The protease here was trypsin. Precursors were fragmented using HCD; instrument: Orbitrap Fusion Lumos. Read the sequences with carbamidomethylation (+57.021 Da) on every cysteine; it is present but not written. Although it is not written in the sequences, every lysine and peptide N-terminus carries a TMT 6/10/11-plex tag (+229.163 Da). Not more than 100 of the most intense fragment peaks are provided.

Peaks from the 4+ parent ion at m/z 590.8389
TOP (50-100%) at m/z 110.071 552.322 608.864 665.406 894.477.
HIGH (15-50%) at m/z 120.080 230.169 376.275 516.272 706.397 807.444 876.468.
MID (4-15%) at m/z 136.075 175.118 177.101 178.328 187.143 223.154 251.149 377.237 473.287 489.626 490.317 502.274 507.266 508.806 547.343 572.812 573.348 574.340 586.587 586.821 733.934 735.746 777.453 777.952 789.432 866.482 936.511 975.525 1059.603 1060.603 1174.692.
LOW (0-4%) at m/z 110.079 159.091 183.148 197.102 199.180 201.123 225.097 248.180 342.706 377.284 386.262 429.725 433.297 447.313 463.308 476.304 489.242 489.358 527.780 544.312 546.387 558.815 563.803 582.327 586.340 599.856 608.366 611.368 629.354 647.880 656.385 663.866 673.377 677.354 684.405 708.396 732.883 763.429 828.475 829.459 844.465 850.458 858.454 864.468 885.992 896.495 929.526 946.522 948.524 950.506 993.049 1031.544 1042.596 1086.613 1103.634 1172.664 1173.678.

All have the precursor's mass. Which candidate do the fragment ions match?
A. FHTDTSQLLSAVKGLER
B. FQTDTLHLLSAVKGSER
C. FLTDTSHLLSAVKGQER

Choose C, FLTDTSHLLSAVKGQER. b and y ions matched in the spectrum: 2 for A, 2 for B and 21 for C.

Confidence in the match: secure, 99%
Matched peaks:
175.118 y1
489.242 y4
473.287 y6^2+
508.806 y7^2+
1103.634 y8
552.322 y8^2+
608.864 y9^2+
665.406 y10^2+
733.934 y11^2+
489.626 y11^3+
777.453 y12^2+
377.237 b1
490.317 b2
706.397 b4
807.444 b5
894.477 b6
1031.544 b7
516.272 b7^2+
572.812 b8^2+
629.354 b9^2+
708.396 b11^2+
1086.613 y8-17
599.856 y9-18^2+
789.432 b5-18
876.468 b6-18
507.266 b7-18^2+
563.803 b8-18^2+
663.866 b10-18^2+
866.482 a6
586.340 p-18^4+
586.587 p-17^4+
197.102 internal-SH-28
201.123 internal-LS
223.154 internal-HL-28
225.097 internal-SH
251.149 internal-HL
110.071 Imm-H
120.080 Imm-F
230.169 intact tag
777.952 y12^2+ 13C